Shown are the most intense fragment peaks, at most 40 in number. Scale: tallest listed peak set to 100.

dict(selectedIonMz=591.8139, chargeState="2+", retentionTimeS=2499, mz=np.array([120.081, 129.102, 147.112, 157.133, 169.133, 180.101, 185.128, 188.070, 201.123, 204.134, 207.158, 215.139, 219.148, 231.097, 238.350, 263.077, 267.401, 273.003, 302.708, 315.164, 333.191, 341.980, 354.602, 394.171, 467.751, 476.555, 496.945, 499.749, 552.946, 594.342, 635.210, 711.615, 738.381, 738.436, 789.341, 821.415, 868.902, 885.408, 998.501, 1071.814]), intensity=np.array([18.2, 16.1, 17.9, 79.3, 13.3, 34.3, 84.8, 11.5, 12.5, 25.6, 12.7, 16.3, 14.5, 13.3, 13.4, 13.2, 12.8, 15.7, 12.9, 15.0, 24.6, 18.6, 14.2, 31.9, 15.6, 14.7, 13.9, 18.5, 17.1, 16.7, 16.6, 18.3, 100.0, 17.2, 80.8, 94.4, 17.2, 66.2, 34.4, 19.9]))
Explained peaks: y1 +K 147.112, y2 +G 204.134, y7 738.381, y8 +M[Oxidation] 885.408, y9 +I 998.501, y9++ 499.749, b2 +AL 185.128, y1-H2O 129.102, y3-H2O 333.191, y8-CH4SO 821.415, y9-CH4SO++ 467.751, a2 157.133, imm F 120.081
Leading candidate: ALIM[Oxidation]GTQTFGK [99%]
Modifications: oxidation on M4
Theoretical neutral mass: 1181.6114 Da
Error: +1.5 ppm
Explained intensity: 54%
Backbone bonds with an ion: 5 of 10
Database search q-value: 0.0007
Species: Candidatus Thiodictyon
Measured neutral mass: 1181.613 Da

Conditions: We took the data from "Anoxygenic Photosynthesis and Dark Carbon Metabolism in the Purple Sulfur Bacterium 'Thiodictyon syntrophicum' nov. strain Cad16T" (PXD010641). Sample species: Candidatus Thiodictyon syntrophicum str. Cad16. Recorded for this sample: strain: Cad16T; genome: GCA_002813775.1; material: cells from in situ dialysis bag culture; medium: autotrophic Pfennig's medium II; setting: Lake Cadagno chemocline, in situ. Protease used: trypsin. Measured on Q Exactive (HCD).